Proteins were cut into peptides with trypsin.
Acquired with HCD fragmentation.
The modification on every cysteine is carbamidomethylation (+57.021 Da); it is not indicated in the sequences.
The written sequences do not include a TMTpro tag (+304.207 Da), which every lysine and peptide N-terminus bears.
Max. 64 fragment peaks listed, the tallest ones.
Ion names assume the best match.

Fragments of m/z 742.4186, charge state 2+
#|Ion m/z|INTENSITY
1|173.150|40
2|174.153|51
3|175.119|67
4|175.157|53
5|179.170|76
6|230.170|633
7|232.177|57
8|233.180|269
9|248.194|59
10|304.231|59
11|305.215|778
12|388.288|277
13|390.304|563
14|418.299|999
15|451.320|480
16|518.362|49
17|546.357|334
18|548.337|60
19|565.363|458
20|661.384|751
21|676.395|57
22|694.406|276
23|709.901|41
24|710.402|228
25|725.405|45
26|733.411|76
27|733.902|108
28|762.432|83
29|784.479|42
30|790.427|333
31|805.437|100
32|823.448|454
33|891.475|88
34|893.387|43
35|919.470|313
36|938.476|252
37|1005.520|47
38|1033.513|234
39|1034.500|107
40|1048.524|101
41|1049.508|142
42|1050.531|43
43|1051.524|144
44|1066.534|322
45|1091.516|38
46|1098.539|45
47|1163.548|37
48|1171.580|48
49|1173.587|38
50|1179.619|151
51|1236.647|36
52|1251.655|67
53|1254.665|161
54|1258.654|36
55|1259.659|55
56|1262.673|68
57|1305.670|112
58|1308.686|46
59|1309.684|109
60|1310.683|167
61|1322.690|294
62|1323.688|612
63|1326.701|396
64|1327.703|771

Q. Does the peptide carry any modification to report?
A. No modifications to list.

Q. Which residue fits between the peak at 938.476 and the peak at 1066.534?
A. The gap is 128.058, which matches glutamine (Q), residue mass 128.059.

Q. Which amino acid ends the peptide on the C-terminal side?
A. K = lysine.

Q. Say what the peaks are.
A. 418.299 = b1, 305.215 = tag ion, 661.384 = b3, 390.304 = a1, 451.320 = y1, 565.363 = y2, 823.448 = y4, 546.357 = b2, 790.427 = b4, 1066.534 = y6, 919.470 = b5, 694.406 = y3, 938.476 = y5, 1033.513 = b6, 1049.508 = y6-17, 733.902 = parent-17^2, 1048.524 = y6-18, 805.437 = y4-18, 891.475 = a5, 762.432 = a4, 733.411 = parent-18^2, 548.337 = y2-17, 676.395 = y3-18, 518.362 = a2, 1005.520 = a6

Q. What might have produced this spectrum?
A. IQDEENK
Certainty: near certain, 99%

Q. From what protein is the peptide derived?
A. ERO1-like protein alpha (ERO1A, Q96HE7, Homo sapiens), residues 335 to 341.

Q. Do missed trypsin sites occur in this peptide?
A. No, none.